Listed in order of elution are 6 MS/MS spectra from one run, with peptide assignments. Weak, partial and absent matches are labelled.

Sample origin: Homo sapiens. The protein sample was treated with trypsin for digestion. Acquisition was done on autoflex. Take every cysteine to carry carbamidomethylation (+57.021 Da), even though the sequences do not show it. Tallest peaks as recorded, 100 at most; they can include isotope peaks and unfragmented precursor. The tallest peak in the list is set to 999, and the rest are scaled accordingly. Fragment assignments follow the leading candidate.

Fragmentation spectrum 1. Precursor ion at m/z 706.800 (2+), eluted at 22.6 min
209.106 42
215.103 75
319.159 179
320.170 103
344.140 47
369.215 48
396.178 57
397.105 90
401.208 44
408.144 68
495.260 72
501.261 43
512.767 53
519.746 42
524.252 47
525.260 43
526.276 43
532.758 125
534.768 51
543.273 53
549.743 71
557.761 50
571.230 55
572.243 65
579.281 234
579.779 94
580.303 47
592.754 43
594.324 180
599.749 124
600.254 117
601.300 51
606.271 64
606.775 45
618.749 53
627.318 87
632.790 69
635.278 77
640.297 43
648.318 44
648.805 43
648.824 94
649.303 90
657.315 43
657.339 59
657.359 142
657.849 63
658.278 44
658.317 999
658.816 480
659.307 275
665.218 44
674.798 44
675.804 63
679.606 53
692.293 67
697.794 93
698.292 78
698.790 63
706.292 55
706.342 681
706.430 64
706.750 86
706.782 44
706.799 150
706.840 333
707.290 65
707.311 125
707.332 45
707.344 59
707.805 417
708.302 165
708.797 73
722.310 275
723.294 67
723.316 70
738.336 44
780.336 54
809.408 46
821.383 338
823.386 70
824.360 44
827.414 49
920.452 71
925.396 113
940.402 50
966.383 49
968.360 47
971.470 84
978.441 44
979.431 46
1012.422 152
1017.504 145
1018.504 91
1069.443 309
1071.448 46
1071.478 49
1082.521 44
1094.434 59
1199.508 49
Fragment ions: 319.159 y3, 657.359 y6, 824.360 y7, 925.396 y8, 1012.422 y9, 1069.443 y10, 599.749 y11²⁺, 215.103 b2, 344.140 b3, 1094.434 b10, 543.273 y5-NH3, 320.170 y6-H2O²⁺, 827.414 y8-H3PO4, 971.470 y10-H3PO4, 571.230 b6-H2O, 658.278 b7-H3PO4, 697.794 parent-H2O²⁺, 706.799 parent²⁺, 600.254 y11²⁺ isotope, 698.292 parent-H2O²⁺ isotope, 698.790 parent-H2O²⁺ 2nd isotope
Peptide matches:
  DVEGSTS(+79.97)PQIGDK (prob. 98%)
PTMs: phosphorylation on S7; From protein: Cold shock domain-containing protein E1 (CSDE1, O75534)

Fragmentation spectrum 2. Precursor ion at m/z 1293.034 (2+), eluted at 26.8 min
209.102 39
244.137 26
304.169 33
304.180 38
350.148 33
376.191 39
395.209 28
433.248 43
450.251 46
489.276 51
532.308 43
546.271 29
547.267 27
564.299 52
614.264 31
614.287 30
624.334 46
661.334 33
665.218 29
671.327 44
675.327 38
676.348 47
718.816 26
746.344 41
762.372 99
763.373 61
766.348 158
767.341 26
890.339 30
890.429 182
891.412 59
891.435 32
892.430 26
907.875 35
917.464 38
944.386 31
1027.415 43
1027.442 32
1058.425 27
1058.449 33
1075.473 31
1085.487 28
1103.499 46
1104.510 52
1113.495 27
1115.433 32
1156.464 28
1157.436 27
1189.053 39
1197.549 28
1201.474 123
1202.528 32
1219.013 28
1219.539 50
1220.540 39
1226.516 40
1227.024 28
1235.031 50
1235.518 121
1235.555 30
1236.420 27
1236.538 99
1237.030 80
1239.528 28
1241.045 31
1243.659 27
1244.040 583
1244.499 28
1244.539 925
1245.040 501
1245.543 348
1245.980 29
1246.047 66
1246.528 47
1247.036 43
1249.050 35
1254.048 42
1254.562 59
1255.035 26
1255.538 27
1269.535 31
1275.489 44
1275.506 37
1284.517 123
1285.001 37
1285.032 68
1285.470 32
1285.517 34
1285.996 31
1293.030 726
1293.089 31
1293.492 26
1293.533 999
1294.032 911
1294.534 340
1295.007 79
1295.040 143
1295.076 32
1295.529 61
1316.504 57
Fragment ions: 376.191 y3, 489.276 y4, 675.327 y6, 762.372 y7, 890.429 y8, 1201.474 y11, 1316.504 y12, 209.102 b2, 450.251 b4, 564.299 b5, 766.348 b7, 1027.415 b9, 1156.464 b10, 1269.535 b11, 1103.499 y11-H3PO4, 304.180 b3-H2O, 546.271 b5-H2O, 547.267 b5-NH3, 1244.040 parent-H3PO4²⁺, 1284.517 parent-NH3²⁺, 1293.030 parent²⁺, 763.373 y7 isotope, 891.435 y8 isotope, 892.430 y8 2nd isotope, 1104.510 y11-H3PO4 isotope, 1244.539 parent-H3PO4²⁺ isotope, 1245.040 parent-H3PO4²⁺ 2nd isotope, 1245.543 parent-H3PO4²⁺ 3rd isotope, 1293.533 parent²⁺ isotope, 1294.032 parent²⁺ 2nd isotope, 1294.534 parent²⁺ 3rd isotope
Peptide matches:
  HALQNSDCTELDSGS(+79.97)QSGELSNR (prob. 50%)
  HALQNSDCTELDS(+79.97)GSQSGELSNR (prob. 50%)
The site of the modification is ambiguous.
From protein: Isoform 2 of Caspase recruitment domain-containing protein 19 (CARD19, Q96LW7-2)

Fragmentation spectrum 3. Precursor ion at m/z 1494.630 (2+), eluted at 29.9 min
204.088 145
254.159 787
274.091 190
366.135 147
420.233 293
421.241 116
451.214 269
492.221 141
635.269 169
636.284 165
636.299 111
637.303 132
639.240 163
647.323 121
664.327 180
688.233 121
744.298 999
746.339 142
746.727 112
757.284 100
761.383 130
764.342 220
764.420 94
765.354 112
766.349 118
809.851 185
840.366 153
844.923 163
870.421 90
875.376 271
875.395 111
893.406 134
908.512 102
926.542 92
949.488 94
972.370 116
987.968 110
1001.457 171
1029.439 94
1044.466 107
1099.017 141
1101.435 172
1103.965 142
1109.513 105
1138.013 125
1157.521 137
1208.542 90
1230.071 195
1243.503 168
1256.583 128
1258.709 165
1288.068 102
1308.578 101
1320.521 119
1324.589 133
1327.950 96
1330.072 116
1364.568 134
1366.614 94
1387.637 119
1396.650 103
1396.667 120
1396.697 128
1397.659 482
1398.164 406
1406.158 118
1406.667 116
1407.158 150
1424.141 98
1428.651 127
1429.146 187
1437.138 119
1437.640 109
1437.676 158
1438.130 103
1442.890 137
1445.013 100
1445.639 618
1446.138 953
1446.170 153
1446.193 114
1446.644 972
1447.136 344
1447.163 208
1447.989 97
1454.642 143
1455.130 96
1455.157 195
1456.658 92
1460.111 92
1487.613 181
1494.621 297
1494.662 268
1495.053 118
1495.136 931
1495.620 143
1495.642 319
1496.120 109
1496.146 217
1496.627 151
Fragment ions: 636.299 y5, 764.342 y6, 254.159 b2, 744.298 b6, 1029.439 b9, 1157.521 b10, 1256.583 b11, 746.339 y6-H2O, 875.395 y7-NH3, 420.233 b4-H3PO4, 1454.642 b13-H3PO4, 1103.965 b19-H2O²⁺, 1445.639 parent-H3PO4²⁺, 1494.621 parent²⁺, 1446.138 parent-H3PO4²⁺ isotope, 1446.644 parent-H3PO4²⁺ 2nd isotope, 1447.136 parent-H3PO4²⁺ 3rd isotope
Peptide matches:
  RPPS(+79.97)PEPSTKVS(+79.97)EEAESQQQWDTSK (prob. 60%)
  RPPS(+79.97)PEPSTKVSEEAES(+79.97)QQQWDTSK (prob. 15%)
  RPPSPEPS(+79.97)TKVS(+79.97)EEAESQQQWDTSK (prob. 5%)
The site of the modification is ambiguous.
From protein: Spectrin beta chain, non-erythrocytic 1 (SPTBN1, Q01082)

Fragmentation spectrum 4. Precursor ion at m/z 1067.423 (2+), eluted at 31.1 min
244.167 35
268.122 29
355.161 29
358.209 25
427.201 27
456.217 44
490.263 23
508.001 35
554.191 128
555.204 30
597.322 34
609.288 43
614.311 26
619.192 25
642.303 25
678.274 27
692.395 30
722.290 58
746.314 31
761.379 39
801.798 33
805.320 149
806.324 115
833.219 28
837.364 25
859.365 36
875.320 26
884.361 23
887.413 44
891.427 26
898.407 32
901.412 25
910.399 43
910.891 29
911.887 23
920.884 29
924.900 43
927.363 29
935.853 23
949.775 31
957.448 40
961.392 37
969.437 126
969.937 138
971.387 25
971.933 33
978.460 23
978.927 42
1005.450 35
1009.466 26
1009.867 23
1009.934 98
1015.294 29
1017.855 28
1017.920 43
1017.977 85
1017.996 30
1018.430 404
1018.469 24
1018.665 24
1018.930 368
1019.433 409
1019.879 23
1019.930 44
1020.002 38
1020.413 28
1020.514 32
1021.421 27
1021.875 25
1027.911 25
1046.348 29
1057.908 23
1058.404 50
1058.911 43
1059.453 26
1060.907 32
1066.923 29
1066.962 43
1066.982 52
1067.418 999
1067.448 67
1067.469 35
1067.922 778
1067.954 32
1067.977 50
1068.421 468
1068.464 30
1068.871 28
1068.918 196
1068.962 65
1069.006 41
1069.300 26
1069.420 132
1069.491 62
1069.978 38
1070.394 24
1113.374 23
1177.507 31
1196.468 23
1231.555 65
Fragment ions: 761.379 y7, 1005.450 y9, 1231.555 y11, 554.191 b4, 722.290 b6, 910.399 y16-H3PO4²⁺, 456.217 b4-H3PO4, 805.320 b7-H3PO4, 935.853 b16-H2O²⁺, 1018.430 parent-H3PO4²⁺, 1058.404 parent-H2O²⁺, 1067.418 parent²⁺, 806.324 b7-H3PO4 isotope, 1018.930 parent-H3PO4²⁺ isotope, 1019.433 parent-H3PO4²⁺ 2nd isotope, 1019.930 parent-H3PO4²⁺ 3rd isotope, 1058.911 parent-H2O²⁺ isotope, 1067.922 parent²⁺ isotope, 1068.421 parent²⁺ 2nd isotope, 1068.918 parent²⁺ 3rd isotope
Peptide matches:
  TDRT(+79.97)PAT(+79.97)PEEDLDDATAR (prob. 80%)
  T(+79.97)DRTPAT(+79.97)PEEDLDDATAR (prob. 5%)
The site of the modification is ambiguous.
From protein: Janus kinase and microtubule-interacting protein 1 (JAKMIP1, Q96N16)

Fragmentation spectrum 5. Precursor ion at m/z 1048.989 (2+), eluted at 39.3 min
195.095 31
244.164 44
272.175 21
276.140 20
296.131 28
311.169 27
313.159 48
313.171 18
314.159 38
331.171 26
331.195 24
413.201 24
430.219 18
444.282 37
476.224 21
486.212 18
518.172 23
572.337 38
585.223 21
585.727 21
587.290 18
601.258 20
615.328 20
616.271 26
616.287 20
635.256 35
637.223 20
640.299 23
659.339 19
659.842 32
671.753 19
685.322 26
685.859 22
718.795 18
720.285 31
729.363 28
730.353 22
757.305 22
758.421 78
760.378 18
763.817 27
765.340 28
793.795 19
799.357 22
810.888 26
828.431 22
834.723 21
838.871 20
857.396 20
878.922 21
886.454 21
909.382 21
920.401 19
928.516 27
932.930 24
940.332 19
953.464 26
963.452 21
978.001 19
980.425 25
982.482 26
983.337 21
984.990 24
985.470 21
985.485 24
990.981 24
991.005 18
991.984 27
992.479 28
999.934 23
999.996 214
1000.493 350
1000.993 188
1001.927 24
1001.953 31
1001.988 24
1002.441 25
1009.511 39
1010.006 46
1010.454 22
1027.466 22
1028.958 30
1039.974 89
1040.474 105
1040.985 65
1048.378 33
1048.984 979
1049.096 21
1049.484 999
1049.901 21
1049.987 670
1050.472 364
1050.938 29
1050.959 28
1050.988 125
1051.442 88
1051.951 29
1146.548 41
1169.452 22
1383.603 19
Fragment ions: 244.164 y2, 331.195 y3, 444.282 y4, 572.337 y5, 758.421 y6, 928.516 y8, 637.223 b5, 1169.452 b11, 585.223 b11²⁺, 313.159 b3-H3PO4, 640.299 b6-H3PO4, 999.996 parent-H3PO4²⁺, 1039.974 parent-H2O²⁺, 1048.984 parent²⁺, 585.727 b11²⁺ isotope, 1000.493 parent-H3PO4²⁺ isotope, 1000.993 parent-H3PO4²⁺ 2nd isotope, 1040.474 parent-H2O²⁺ isotope, 1049.484 parent²⁺ isotope, 1049.987 parent²⁺ 2nd isotope
Peptide matches:
  RSS(+79.97)PETGTTGDVAWQISPK (prob. 65%)
  RSSPET(+79.97)GTTGDVAWQISPK (prob. 10%)
  RS(+79.97)SPETGTTGDVAWQISPK (prob. 10%)
  RSSPETGTT(+79.97)GDVAWQISPK (prob. 5%)
The site of the modification is ambiguous.
From protein: Protein prune homolog 2 (PRUNE2, Q8WUY3)

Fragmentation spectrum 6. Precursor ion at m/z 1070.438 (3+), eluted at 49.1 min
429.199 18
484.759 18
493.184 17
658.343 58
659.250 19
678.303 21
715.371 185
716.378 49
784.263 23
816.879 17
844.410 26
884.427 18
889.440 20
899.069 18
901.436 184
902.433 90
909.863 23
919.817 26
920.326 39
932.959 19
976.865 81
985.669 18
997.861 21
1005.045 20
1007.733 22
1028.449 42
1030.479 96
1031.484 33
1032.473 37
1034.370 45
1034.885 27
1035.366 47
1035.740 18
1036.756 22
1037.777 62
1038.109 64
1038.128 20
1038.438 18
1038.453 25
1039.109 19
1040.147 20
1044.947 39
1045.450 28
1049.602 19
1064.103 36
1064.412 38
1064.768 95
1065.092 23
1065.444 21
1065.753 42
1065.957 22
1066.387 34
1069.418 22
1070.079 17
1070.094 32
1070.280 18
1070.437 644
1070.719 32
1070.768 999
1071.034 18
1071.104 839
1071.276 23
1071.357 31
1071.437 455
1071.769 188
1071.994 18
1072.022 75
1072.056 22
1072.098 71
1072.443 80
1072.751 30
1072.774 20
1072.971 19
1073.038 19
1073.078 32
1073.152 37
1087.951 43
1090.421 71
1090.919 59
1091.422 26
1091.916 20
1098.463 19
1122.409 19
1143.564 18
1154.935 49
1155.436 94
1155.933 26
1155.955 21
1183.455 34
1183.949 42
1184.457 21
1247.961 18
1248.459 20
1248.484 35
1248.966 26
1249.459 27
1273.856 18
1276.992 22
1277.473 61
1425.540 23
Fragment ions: 658.343 y6, 715.371 y7, 844.410 y8, 901.436 y9, 1030.479 y10, 1143.564 y11, 919.817 b17²⁺, 1090.421 b20²⁺, 1154.935 b21²⁺, 1183.455 b22²⁺, 1247.961 b23²⁺, 884.427 y9-NH3, 1248.484 b13-H3PO4, 1037.777 parent-H3PO4³⁺, 1064.768 parent-NH3³⁺, 1070.437 parent³⁺, 429.199 internal LEGE, 716.378 y7 isotope, 902.433 y9 isotope, 920.326 b17²⁺ isotope, 1031.484 y10 isotope, 1038.109 parent-H3PO4³⁺ isotope, 1038.438 parent-H3PO4³⁺ 2nd isotope, 1070.768 parent³⁺ isotope, 1071.104 parent³⁺ 2nd isotope, 1071.437 parent³⁺ 3rd isotope, 1090.919 b20²⁺ isotope, 1091.422 b20²⁺ 2nd isotope, 1091.916 b20²⁺ 3rd isotope, 1155.436 b21²⁺ isotope, 1155.933 b21²⁺ 2nd isotope, 1183.949 b22²⁺ isotope, 1184.457 b22²⁺ 2nd isotope, 1248.459 b23²⁺ isotope, 1248.966 b23²⁺ 2nd isotope, 1249.459 b23²⁺ 3rd isotope
Peptide matches:
  S(+79.97)EHSYSESGASGSSFEELDLEGEGPLGESR (prob. 20%)
  SEHSYSESGASGSS(+79.97)FEELDLEGEGPLGESR (prob. 20%)
  SEHSYSESGASGS(+79.97)SFEELDLEGEGPLGESR (prob. 20%)
  SEHSYSESGAS(+79.97)GSSFEELDLEGEGPLGESR (prob. 10%)
The site of the modification is ambiguous.